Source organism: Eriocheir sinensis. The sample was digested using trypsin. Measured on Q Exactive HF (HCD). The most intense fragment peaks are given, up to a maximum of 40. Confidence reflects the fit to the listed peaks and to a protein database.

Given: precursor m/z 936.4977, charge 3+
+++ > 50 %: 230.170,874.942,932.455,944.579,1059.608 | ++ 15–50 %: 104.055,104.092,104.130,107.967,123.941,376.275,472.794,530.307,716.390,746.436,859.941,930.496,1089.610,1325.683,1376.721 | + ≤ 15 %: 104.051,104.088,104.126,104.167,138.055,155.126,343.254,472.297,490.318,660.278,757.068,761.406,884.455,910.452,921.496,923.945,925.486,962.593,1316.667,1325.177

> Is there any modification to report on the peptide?
Yes. Modification(s): a TMT 6/10/11-plex tag on the N-terminus, a TMT 6/10/11-plex tag on K3, deamidation on N5 and a TMT 6/10/11-plex tag on K18.

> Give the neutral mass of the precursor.
2806.471 Da, from (m/z − 1.00728) × 3.

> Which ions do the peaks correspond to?
y1 = 376.275, y2 = 490.318, y4 = 746.436, y7 = 1089.610, y10++ = 716.390, y13++ = 874.942, y14++ = 932.455, b1 = 343.254, b2 = 472.297, b4 = 944.579, b4++ = 472.794, b5 = 1059.608, b5++ = 530.307, b8 = 1376.721, b11++ = 859.941, y14-NH3++ = 923.945, precursor-H2O+++ = 930.496, immonium M = 104.051, intact tag = 230.170

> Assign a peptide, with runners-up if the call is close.
#1 [TMT6plex]-LEK[TMT6plex]DN[Deamidated]AMDRADTLEQQNK[TMT6plex] [99%]

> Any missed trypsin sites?
2; cleavage was missed after K3 and R9.

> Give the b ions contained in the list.
b1, b2, b4, b5, b8 and b11.

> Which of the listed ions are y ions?
y1, y2, y4, y7, y10, y13 and y14.

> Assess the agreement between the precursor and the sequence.
Calculated m/z 936.4986 implies an error of -1.0 ppm.